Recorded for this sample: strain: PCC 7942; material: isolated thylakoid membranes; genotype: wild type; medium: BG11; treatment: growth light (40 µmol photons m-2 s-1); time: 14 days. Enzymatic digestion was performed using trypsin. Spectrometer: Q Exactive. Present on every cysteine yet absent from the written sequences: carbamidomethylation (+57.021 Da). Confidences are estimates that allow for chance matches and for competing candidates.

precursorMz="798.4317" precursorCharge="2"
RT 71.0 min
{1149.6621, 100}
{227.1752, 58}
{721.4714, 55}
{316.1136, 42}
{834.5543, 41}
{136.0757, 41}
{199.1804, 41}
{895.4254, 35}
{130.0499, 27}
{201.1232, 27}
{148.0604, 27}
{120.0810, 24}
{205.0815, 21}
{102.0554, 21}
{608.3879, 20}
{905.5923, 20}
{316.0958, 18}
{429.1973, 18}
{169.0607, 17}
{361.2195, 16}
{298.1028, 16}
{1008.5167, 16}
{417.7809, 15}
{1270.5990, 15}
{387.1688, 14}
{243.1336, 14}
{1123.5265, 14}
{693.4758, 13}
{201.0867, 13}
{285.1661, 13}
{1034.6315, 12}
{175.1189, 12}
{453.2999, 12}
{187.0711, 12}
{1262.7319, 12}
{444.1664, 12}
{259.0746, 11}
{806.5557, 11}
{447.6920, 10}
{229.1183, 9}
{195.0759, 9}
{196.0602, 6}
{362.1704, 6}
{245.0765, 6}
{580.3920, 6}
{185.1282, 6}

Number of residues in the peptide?
Residues: 15.

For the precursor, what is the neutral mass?
1594.849 Da, from (m/z − 1.00728) × 2.

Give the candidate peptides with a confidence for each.
AGRPLLIIAEDIEGE (confidence 90%)

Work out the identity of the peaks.
148.06 is y1, 205.08 is y2, 285.17 is b3, 608.39 is b6, 721.47 is b7, 834.55 is b8, 417.78 is b8++, 905.59 is b9, 453.30 is b9++, 1034.63 is b10, 1149.66 is b11, 130.05 is y1-H2O, 187.07 is y2-H2O, 316.11 is y3-H2O, 429.20 is y4-H2O, 580.39 is a6, 693.48 is a7, 806.56 is a8, 185.13 is int. IA, 199.18 is int. LL-CO, 201.09 is int. AE, 201.12 is int. DI-CO, 227.18 is int. LL, 229.12 is int. DI, 243.13 is int. IE, 245.08 is int. ED, 102.06 is immonium E

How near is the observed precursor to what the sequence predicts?
The expected m/z is 798.4356, making the error -4.9 ppm.

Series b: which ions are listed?
b3, b6, b7, b8, b9, b10 and b11.